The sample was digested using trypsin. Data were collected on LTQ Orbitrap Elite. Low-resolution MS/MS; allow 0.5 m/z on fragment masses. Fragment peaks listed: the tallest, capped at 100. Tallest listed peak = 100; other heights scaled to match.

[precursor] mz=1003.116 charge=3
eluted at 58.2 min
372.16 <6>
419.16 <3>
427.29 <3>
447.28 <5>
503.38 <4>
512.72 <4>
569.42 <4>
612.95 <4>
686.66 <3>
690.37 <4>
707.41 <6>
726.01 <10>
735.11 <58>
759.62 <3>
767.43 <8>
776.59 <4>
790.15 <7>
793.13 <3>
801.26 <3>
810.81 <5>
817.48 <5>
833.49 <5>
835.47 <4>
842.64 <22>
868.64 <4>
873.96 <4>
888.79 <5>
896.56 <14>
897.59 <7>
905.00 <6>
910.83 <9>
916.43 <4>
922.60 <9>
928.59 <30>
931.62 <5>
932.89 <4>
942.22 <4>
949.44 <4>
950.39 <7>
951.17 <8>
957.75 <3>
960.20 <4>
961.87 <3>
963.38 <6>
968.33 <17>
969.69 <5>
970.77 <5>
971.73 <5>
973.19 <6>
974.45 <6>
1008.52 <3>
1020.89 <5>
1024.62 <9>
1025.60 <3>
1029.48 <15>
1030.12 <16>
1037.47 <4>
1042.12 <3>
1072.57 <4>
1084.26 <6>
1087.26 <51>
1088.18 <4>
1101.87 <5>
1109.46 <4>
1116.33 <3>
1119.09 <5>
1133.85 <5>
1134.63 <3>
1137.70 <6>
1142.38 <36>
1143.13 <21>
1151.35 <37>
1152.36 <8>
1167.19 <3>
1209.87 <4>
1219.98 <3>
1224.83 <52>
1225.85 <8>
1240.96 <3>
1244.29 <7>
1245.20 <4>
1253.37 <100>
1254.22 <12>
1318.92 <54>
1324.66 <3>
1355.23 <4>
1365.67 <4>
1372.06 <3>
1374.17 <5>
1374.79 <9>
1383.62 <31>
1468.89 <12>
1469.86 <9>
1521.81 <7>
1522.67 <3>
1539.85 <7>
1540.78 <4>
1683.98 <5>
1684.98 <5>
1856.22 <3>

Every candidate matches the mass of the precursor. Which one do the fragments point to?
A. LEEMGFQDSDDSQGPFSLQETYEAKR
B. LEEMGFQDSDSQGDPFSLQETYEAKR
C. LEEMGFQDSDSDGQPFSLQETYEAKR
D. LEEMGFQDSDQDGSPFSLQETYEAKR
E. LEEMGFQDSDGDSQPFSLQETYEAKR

Option E. Count the b and y ions that match: 27 for A, 27 for B, 27 for C, 27 for D and 31 for E.

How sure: 99%
Fragment assignments:
372.16 → b3
707.41 → b6
735.11 → y12^2+
767.43 → y6
817.48 → b7-H2O
835.47 → b7
842.64 → y14^2+
896.56 → y7
897.59 → y7 M+1
922.60 → y24^3+ or a8
928.59 → y16^2+
950.39 → b8
1024.62 → y8
1025.60 → y8 M+1
1029.48 → y18^2+
1037.47 → b9
1087.26 → y19^2+
1137.70 → y9
1142.38 → y20-H2O^2+
1151.35 → y20^2+
1224.83 → y10 or y21^2+
1253.37 → y22^2+ or b22^2+
1318.92 → y23^2+
1324.66 → b12
1468.89 → y12
1469.86 → y12 M+1
1539.85 → b14
1540.78 → b14 M+1
1683.98 → y14
1684.98 → y14 M+1